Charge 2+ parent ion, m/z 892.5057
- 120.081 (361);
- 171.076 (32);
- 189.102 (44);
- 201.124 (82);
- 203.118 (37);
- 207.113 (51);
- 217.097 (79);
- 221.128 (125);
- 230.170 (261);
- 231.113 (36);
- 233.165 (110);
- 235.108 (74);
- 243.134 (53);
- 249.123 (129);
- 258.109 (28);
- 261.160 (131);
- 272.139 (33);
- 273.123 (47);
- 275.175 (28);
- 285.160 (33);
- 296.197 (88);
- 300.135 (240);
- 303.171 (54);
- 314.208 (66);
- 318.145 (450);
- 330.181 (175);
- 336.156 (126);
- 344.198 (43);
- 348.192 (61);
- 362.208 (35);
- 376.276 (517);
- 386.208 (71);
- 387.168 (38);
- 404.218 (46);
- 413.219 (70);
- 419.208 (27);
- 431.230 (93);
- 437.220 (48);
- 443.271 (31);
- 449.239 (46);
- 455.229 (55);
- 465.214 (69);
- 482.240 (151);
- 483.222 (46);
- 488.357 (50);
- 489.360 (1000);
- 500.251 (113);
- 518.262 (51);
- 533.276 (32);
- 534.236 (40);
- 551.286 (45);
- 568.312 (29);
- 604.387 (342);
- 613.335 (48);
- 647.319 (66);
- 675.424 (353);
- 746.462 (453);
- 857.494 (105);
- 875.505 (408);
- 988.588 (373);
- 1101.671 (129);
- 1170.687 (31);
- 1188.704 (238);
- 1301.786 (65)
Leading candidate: FSTFLSLLEAADLK(tmt), very high
Chemical formula: C81[13C]4H135N16[15N]O24 | Calculated mass: 1782.9970 Da | Error: -0.1 ppm | Matched intensity: 81% | Bond coverage: 12 of 13 | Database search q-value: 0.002 | From protein: Periostin (POSTN, Q15063) | Residues: 509-522 | Protein's organism: Homo sapiens
Peak labels: 489.360 (y(2)), 376.276 (y(1)), 746.462 (y(5)), 318.145 (b(3)-18), 875.505 (y(6)), 988.588 (y(7)), 120.081 (immonium F), 675.424 (y(4)), 604.387 (y(3)), 230.170 (intact tag), 1188.704 (y(9)), 330.181 (int FLS-18), 261.160 (int FL), 1101.671 (y(8)), 249.123 (int TF), 336.156 (b(3)), 221.128 (int TF-28), 233.165 (int FL-28), 857.494 (y(6)-18), 296.197 (int LSL-18), 201.124 (int LS), 217.097 (b(2)-18), 235.108 (b(2)), 465.214 (b(4)-18), 314.208 (int LSL), 1301.786 (y(10)), 348.192 (int FLS), 455.229 (a(4)), 243.134 (int LE), 207.113 (a(2)), 449.239 (int STFL), 483.222 (b(4)), 344.198 (int TFL-18), 231.113 (int TF-18), 362.208 (int TFL), 1170.687 (y(9)-18), 258.109 (int AAD)

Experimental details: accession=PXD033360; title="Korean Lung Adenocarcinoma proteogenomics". The sample originates from Homo sapiens. Conditions of this sample: material: lung tissue; clinical group: never-smoker lung adenocarcinoma without EGFR or ALK alteration; extract: tryptic peptides, high-pH reversed-phase fraction, global proteome; fraction: 16. Protease for the digest: trypsin. Run on Q Exactive, fragmented with HCD.